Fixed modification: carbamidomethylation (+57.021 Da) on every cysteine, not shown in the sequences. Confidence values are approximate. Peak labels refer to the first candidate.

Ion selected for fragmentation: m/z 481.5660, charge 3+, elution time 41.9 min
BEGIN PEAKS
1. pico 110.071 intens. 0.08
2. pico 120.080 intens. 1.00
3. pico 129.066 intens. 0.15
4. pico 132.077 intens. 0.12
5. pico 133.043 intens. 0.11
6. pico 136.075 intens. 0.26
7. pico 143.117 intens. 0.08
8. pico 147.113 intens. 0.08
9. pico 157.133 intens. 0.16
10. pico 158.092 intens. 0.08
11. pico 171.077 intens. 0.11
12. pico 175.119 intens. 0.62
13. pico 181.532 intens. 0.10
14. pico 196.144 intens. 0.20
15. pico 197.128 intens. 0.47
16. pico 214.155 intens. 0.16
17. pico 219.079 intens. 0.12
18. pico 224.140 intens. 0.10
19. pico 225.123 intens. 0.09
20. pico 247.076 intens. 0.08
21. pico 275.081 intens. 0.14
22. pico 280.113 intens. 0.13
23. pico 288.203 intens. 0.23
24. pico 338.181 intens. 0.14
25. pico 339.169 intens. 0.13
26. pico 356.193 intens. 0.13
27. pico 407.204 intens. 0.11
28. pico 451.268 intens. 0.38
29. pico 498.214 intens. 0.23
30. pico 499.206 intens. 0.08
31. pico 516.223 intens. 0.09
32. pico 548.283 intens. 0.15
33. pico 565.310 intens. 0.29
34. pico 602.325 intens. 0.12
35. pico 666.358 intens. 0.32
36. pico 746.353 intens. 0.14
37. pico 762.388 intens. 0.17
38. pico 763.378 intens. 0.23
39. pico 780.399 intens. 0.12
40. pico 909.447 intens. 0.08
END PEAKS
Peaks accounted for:
y1 175.119
y2 288.203
y3 451.268
y4 565.310
y5 666.358
y6 780.399
b3 356.193
b4 516.223
y1-NH3 158.092
y4-NH3 548.283
y6-H2O 762.388
y6-NH3 763.378
b2-H2O 224.140
b2-NH3 225.123
b3-H2O 338.181
b3-NH3 339.169
b4-H2O 498.214
a2 214.155
int(NC) 275.081
Imm-F 120.080
Imm-C(cam) 133.043
Imm-Y 136.075
Sequences that fit:
1. QINCFNTNYLR, secure, 99%
Monoisotopic mass: 1441.6772 Da
Error: -0.7 ppm
Share of listed intensity explained: 68%
Cleavages seen: 8 of 10
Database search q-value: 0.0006
Measured neutral mass: 1441.676 Da
Stretches of unproven order: Q1-N3

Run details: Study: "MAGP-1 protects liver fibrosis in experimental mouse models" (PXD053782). Sample organism: Mus musculus. Experimental condition: material: liver extracellular matrix scaffold; genotype: wild type (Mfap2+/+ littermate); treatment: carbon tetrachloride (CCl4) injection; time: 8 weeks of CCl4; extract: decellularized insoluble matrix, in-solution digest. Protease used: trypsin. Acquisition: HCD on LTQ Orbitrap Elite.